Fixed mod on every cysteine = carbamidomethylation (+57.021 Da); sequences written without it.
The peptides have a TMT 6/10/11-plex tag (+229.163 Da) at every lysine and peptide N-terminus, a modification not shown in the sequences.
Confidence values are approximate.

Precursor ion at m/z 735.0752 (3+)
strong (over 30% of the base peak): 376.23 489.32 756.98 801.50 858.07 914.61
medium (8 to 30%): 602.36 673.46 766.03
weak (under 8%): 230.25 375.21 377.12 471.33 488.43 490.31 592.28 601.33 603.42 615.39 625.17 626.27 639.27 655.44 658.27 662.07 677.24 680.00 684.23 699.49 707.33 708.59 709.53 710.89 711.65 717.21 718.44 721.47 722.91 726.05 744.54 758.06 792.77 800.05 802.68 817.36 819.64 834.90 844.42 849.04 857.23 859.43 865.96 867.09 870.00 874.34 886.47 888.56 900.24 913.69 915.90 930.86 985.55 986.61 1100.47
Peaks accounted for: 376.23: y(1) +K; 489.32: y(2) +L; 602.36: y(3) +I; 673.46: y(4) +A; 744.54: y(5) +A; 658.27: b(4); 985.55: b(7) +VEV; 680.00: b(10)^2 +DEE; 766.03: b(12)^2 +TA; 801.50: b(13)^2 +A; 858.07: b(14)^2 +I; 914.61: b(15)^2 +L; 471.33: y(2)-H2O; 655.44: y(4)-H2O; 721.47: b(11)-H2O^2; 756.98: b(12)-H2O^2; 849.04: b(14)-H2O^2; 377.12: y(1) 13C; 490.31: y(2) 13C; 603.42: y(3) 13C; 986.61: b(7) 13C
Rank 1: EGEIVEVDEETAAILK
Chance of being right: 0.99
Modified residues: only the fixed ones; Calculated mass: 2202.2037 Da; Error: +0.0 ppm; Intensity explained: 84%; Backbone bonds with an ion: 8 of 15; Protein match: Arsenite methyltransferase (AS3MT, Q9HBK9); Location: 296-311; Species: Homo sapiens; Order not shown by the fragments: E1-I4, V5-V7, D8-E10

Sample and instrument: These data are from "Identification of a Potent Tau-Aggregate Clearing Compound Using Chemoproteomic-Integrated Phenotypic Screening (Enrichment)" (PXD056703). Species of origin: Homo sapiens. Sample conditions: strain: SH-SY5Y; material: cell lysate; extract: streptavidin enrichment of probe-labelled proteins. Digestion enzyme: trypsin. The mass spectrometer used was Orbitrap Fusion Lumos, with CID as the fragmentation method. MS2 resolution: low (0.5 m/z tolerance).